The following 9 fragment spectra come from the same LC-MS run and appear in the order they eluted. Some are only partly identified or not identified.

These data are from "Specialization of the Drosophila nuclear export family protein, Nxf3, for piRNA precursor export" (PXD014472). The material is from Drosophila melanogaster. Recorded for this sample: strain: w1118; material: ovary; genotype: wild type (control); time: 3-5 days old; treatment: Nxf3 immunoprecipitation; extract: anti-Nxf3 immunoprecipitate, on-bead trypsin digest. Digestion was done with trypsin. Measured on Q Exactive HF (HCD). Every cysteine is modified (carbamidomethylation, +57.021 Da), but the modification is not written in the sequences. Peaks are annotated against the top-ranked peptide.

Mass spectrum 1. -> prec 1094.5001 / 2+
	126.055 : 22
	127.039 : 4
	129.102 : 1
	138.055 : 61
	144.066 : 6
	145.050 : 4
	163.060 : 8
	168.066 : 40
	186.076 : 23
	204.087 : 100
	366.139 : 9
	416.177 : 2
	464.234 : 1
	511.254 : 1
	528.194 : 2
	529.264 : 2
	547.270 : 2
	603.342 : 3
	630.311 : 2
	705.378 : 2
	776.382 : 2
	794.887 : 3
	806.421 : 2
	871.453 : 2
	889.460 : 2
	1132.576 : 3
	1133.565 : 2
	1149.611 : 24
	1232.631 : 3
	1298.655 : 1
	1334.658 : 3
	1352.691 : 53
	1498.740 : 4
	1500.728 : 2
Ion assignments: 204.087 -> HexNAc | 138.055 -> HexNAc fragment | 1352.691 -> Y1 | 168.066 -> HexNAc-2H2O | 1149.611 -> Y0 | 186.076 -> HexNAc-H2O | 366.139 -> HexHexNAc | 144.066 -> HexNAc fragment | 1498.740 -> Y1+Fuc | 603.342 -> y5 | 889.460 -> b9 | 776.382 -> b8 | 547.270 -> b6 | 528.194 -> Hex2HexNAc | 630.311 -> b7-H2O | 871.453 -> b9-H2O | 416.177 -> b5-H2O | 529.264 -> b6-H2O | 129.102 -> y1-H2O
Likeliest peptide: SSSTALTQLN[Glycan:HexNAc2Hex3Fuc1]K [very likely, 90%]
Modifications: an N-glycan of composition HexNAc2Hex3Fuc1 on N10; Precursor error: +3.1 ppm

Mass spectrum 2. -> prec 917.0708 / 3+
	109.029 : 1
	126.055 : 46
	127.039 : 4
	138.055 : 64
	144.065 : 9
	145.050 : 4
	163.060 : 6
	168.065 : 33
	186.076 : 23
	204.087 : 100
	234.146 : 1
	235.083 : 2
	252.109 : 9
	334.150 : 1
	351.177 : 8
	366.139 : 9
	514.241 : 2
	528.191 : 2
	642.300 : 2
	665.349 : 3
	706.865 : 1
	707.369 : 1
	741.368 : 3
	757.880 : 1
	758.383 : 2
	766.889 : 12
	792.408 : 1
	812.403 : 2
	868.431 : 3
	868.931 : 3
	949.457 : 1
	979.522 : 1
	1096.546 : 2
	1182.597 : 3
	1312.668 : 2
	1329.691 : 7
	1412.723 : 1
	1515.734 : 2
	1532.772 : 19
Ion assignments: 204.087 -> HexNAc | 138.055 -> HexNAc fragment | 168.065 -> HexNAc-2H2O | 186.076 -> HexNAc-H2O | 1532.772 -> Y1 | 766.889 -> Y1 2+ | 252.109 -> b2 | 144.065 -> HexNAc fragment | 366.139 -> HexHexNAc | 351.177 -> b3 | 1329.691 -> Y0 | 868.931 -> Y2 2+ isotope | 741.368 -> b6 | 665.349 -> Y0 2+ | 868.431 -> Y2 2+ | 235.083 -> b2-NH3 | 812.403 -> b7 | 642.300 -> b5 | 514.241 -> b4 | 1096.546 -> b10 | 528.191 -> Hex2HexNAc | 949.457 -> Y3 2+ | 234.146 -> y2 | 334.150 -> b3-NH3 | 979.522 -> y9
Likeliest peptide: NHVYQVAGN[Glycan:HexNAc3Hex5]LSK [very likely, 90%]
Modifications: an N-glycan of composition HexNAc3Hex5 on N9; Precursor error: +1.7 ppm

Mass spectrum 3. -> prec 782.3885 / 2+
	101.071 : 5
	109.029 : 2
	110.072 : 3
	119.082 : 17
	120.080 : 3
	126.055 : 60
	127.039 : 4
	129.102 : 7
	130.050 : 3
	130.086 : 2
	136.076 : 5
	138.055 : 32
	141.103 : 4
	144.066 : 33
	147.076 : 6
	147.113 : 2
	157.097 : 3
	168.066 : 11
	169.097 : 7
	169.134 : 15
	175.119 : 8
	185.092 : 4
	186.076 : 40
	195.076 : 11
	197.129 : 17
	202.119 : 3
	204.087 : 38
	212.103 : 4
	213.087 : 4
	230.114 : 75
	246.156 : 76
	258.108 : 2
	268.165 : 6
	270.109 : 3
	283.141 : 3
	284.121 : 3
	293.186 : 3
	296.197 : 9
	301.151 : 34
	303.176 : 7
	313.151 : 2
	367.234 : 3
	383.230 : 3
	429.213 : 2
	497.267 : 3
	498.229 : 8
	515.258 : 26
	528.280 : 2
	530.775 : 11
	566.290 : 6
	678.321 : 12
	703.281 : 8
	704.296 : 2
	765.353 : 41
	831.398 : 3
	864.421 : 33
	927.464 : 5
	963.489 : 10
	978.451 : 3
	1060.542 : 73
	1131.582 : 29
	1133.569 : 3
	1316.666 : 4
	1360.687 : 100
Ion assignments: 1360.687 -> Y0 | 246.156 -> y2 | 230.114 -> b2 | 1060.542 -> y10 | 765.353 -> y7 | 186.076 -> HexNAc-H2O | 204.087 -> HexNAc | 301.151 -> b3 | 144.066 -> HexNAc fragment | 864.421 -> y8 | 138.055 -> HexNAc fragment | 1131.582 -> y11 | 515.258 -> y5 | 197.129 -> int PV | 169.134 -> int PV-CO | 678.321 -> y6 | 168.066 -> HexNAc-2H2O | 530.775 -> y10 2+ | 963.489 -> y9 | 296.197 -> int PVV | 175.119 -> y1 | 498.229 -> y5-NH3 | 169.097 -> int AP | 268.165 -> int APV | 566.290 -> y11 2+ | 136.076 -> immonium Y | 101.071 -> immonium Q | 212.103 -> b2-H2O | 213.087 -> b2-NH3 | 141.103 -> int AP-CO | 367.234 -> int APVV | 283.141 -> b3-H2O | 383.230 -> int PVVS | 284.121 -> b3-NH3 | 270.109 -> int PGD | 202.119 -> a2 | 497.267 -> b5
Likeliest peptide: TQAPVVSYPGDAR plus O-linked sugar of composition HexNAc1 (+203.079 Da), site not determined [very likely, 90%]

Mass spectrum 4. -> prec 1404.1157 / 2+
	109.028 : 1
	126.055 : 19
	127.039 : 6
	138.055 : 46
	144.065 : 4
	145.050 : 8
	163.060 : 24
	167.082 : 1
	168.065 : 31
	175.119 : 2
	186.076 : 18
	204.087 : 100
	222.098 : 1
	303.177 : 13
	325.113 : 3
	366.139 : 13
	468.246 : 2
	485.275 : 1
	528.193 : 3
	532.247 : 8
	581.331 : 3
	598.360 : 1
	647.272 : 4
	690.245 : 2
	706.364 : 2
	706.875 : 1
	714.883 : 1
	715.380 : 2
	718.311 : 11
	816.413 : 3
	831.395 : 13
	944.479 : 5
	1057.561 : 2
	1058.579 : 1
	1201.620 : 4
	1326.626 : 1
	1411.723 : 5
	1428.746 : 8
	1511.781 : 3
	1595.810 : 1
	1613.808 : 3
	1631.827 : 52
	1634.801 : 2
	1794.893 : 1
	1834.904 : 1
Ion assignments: 204.087 -> HexNAc | 1631.827 -> Y1 | 138.055 -> HexNAc fragment | 168.065 -> HexNAc-2H2O | 186.076 -> HexNAc-H2O | 366.139 -> HexHexNAc | 831.395 -> y7 | 303.177 -> y2 | 718.311 -> y6 | 532.247 -> y4 | 1428.746 -> Y0 | 944.479 -> y8 | 1201.620 -> y11 | 647.272 -> y5 | 144.065 -> HexNAc fragment | 816.413 -> Y1 2+ | 581.331 -> b6-NH3 | 528.193 -> Hex2HexNAc | 468.246 -> b5-NH3 | 175.119 -> y1 | 1057.561 -> y9 | 598.360 -> b6 | 1834.904 -> Y2 | 485.275 -> b5
Likeliest peptide: IN[Glycan:HexNAc2Hex6]GSLIIADNDQR [very likely, 90%]
Modifications: an N-glycan of composition HexNAc2Hex6 on N2; Precursor error: +1.5 ppm

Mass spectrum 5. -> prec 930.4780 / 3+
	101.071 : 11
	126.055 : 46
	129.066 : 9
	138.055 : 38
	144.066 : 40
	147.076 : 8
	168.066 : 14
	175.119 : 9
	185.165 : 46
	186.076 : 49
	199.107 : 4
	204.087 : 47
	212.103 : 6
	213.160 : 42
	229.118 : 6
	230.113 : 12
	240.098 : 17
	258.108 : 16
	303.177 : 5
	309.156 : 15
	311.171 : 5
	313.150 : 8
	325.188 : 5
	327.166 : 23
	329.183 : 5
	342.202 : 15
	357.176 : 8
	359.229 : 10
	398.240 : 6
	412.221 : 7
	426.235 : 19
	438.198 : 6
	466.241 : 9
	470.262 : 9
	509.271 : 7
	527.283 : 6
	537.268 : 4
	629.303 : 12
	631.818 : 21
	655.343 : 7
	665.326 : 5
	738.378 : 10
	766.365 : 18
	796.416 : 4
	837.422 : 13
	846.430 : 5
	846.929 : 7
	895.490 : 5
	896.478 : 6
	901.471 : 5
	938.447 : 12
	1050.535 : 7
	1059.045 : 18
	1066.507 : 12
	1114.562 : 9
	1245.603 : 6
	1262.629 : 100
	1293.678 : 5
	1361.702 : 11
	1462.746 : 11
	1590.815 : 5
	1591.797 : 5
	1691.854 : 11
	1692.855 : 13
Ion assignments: 1262.629 -> y10 | 186.076 -> HexNAc-H2O | 204.087 -> HexNAc | 185.165 -> a2 | 213.160 -> b2 | 144.066 -> HexNAc fragment | 138.055 -> HexNAc fragment | 327.166 -> int QPT | 631.818 -> y10 2+ | 426.235 -> int PTQV | 766.365 -> y5 | 1059.045 -> y18 2+ | 240.098 -> int EQ-H2O | 258.108 -> int EQ | 342.202 -> b3 | 309.156 -> int QPT-H2O | 168.066 -> HexNAc-2H2O | 1692.855 -> y14 isotope | 837.422 -> y14-H2O 2+ | 629.303 -> y4 | 1066.507 -> y8 | 938.447 -> y7 | 230.113 -> int TQ | 1462.746 -> y12 | 101.071 -> immonium Q | 1691.854 -> y14 | 1361.702 -> y11 | 466.241 -> y3 | 175.119 -> y1 | 470.262 -> b4 | 1114.562 -> y19-NH3 2+ | 357.176 -> int VEQ | 846.929 -> y14 2+ isotope | 655.343 -> int PTQVTQ | 1050.535 -> y18-NH3 2+ | 527.283 -> int PTQVT | 229.118 -> int VE | 212.103 -> int TQ-H2O | 1245.603 -> y10-NH3 | 311.171 -> int TQV-H2O | 1590.815 -> y13 | 303.177 -> y2 | 325.188 -> int PVQ | 846.430 -> y14 2+ | 329.183 -> int TQV | 895.490 -> b8 | 1293.678 -> Y0 2+ | 796.416 -> b7 | 199.107 -> int PT
Likeliest peptide: IVEQPTQVTQTVPVQTAHYYQR with O-linked sugar of composition HexNAc1 (+203.079 Da); the site is not settled [very likely, 90%]

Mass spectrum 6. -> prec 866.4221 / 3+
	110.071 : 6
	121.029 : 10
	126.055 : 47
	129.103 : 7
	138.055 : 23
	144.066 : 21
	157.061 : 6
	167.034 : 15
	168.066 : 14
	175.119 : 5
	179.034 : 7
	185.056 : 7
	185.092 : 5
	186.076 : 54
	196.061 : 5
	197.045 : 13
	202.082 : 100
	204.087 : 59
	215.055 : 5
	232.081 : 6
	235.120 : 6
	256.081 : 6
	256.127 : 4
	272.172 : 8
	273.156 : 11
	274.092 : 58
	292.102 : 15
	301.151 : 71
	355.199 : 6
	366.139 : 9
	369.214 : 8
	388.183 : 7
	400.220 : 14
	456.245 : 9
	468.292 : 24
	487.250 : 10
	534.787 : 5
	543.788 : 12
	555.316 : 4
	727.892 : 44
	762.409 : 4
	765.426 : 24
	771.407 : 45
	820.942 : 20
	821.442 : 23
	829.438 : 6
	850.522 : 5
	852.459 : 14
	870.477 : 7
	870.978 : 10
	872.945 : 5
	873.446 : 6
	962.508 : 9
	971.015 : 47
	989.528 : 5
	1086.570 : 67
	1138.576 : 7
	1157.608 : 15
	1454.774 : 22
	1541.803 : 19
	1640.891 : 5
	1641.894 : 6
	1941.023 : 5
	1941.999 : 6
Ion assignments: none made
Likeliest peptide: unassigned

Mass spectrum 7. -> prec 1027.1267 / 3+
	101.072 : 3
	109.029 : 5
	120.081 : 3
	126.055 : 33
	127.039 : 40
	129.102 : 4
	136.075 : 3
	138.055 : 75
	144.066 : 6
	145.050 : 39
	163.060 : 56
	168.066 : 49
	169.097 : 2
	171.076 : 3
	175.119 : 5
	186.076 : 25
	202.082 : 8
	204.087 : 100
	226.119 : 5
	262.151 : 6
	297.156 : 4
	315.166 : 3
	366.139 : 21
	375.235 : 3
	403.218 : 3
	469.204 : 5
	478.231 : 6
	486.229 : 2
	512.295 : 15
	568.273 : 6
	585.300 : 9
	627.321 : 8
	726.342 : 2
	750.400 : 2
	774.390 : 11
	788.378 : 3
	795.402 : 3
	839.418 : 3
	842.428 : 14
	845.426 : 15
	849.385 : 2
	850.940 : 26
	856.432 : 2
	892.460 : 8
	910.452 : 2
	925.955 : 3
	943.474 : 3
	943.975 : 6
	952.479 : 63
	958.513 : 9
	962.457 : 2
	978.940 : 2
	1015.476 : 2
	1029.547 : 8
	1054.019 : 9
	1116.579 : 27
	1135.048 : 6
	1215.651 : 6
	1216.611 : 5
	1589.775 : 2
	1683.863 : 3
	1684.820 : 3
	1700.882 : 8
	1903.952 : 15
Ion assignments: 204.087 -> HexNAc | 138.055 -> HexNAc fragment | 952.479 -> Y1 2+ | 168.066 -> HexNAc-2H2O | 1116.579 -> y10 | 850.940 -> Y0 2+ | 186.076 -> HexNAc-H2O | 366.139 -> HexHexNAc | 845.426 -> y7 | 1903.952 -> Y1 | 512.295 -> y4 | 774.390 -> y6 | 585.300 -> b6 | 1054.019 -> Y2 2+ | 958.513 -> y8 | 202.082 -> b2 | 1700.882 -> Y0 | 627.321 -> y5 | 1029.547 -> y9 | 568.273 -> b6-NH3 | 144.066 -> HexNAc fragment | 262.151 -> y2 | 1135.048 -> Y3 2+ | 1215.651 -> y11 | 175.119 -> y1 | 469.204 -> b5-NH3 | 297.156 -> b3-H2O | 375.235 -> y3 | 315.166 -> b3 | 120.081 -> immonium F | 839.418 -> b9-NH3 | 726.342 -> b8-NH3 | 750.400 -> y14 2+ | 486.229 -> b5
Likeliest peptide: SNLGN[Glycan:HexNAc2Hex6]VSALAFDHLSR [very likely, 90%]
Modifications: an N-glycan of composition HexNAc2Hex6 on N5; Precursor error: +6.0 ppm

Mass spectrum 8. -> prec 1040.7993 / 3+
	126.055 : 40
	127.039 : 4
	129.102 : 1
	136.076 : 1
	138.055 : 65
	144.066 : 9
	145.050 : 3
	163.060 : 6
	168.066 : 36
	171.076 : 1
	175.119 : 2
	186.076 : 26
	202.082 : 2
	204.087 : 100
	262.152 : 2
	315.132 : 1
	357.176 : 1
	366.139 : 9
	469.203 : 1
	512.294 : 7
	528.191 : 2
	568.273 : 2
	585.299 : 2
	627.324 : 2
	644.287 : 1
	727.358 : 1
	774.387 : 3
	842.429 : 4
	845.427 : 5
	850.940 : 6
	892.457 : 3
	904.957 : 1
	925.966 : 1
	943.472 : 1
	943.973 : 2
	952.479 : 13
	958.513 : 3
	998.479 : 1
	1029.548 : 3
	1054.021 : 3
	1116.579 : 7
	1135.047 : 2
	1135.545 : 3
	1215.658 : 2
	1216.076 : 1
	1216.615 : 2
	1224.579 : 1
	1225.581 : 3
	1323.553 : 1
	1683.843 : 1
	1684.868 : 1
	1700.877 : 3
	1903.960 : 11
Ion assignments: 204.087 -> HexNAc | 138.055 -> HexNAc fragment | 168.066 -> HexNAc-2H2O | 186.076 -> HexNAc-H2O | 952.479 -> Y1 2+ | 1903.960 -> Y1 | 366.139 -> HexHexNAc | 144.066 -> HexNAc fragment | 1116.579 -> y10 | 512.294 -> y4 | 850.940 -> Y0 2+ | 845.427 -> y7 | 1135.545 -> Y3 2+ isotope | 1054.021 -> Y2 2+ | 1700.877 -> Y0 | 774.387 -> y6 | 958.513 -> y8 | 1029.548 -> y9 | 528.191 -> Hex2HexNAc | 627.324 -> y5 | 175.119 -> y1 | 202.082 -> b2 | 1135.047 -> Y3 2+ | 262.152 -> y2 | 568.273 -> b6-NH3 | 1215.658 -> y11 | 585.299 -> b6 | 469.203 -> b5-NH3 | 1216.076 -> Y4 2+
Likeliest peptide: SNLGN[Glycan:HexNAc3Hex5]VSALAFDHLSR [very likely, 90%]
Modifications: an N-glycan of composition HexNAc3Hex5 on N5; Precursor error: +3.1 ppm

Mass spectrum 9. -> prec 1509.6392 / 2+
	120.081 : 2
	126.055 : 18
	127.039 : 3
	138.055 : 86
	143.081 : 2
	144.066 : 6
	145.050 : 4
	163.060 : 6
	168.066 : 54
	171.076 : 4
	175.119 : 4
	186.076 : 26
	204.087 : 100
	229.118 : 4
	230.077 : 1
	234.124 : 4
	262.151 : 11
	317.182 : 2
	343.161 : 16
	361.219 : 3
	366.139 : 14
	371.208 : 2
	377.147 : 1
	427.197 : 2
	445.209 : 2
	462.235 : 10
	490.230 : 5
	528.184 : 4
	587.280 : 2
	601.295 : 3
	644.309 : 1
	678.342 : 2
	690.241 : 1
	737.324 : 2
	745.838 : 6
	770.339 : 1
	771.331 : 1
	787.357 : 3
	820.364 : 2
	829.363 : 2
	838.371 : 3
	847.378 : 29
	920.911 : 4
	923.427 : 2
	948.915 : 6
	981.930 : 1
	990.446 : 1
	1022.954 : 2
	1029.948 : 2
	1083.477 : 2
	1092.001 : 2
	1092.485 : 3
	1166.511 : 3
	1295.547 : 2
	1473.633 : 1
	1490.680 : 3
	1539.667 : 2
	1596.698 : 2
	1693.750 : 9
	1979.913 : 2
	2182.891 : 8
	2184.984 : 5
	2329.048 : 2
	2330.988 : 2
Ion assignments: 204.087 -> HexNAc | 138.055 -> HexNAc fragment | 168.066 -> HexNAc-2H2O | 186.076 -> HexNAc-H2O | 343.161 -> b3 | 366.139 -> HexHexNAc | 262.151 -> y2 | 462.235 -> a4 | 745.838 -> y13 2+ | 144.066 -> HexNAc fragment | 490.230 -> b4 | 175.119 -> y1 | 229.118 -> b2 | 361.219 -> y3 | 1490.680 -> y13 | 737.324 -> y13-NH3 2+ | 2329.048 -> Y1+Fuc | 587.280 -> b5 | 120.081 -> immonium F | 230.077 -> int DN | 990.446 -> Y0 2+ | 1473.633 -> y13-NH3 | 644.309 -> b6 | 377.147 -> int DNF
Likeliest peptide: LDNFPGPFENENMN[Glycan:HexNAc2Hex3Fuc1]VSR [very likely, 90%]
Modifications: an N-glycan of composition HexNAc2Hex3Fuc1 on N14; Precursor error: +1.5 ppm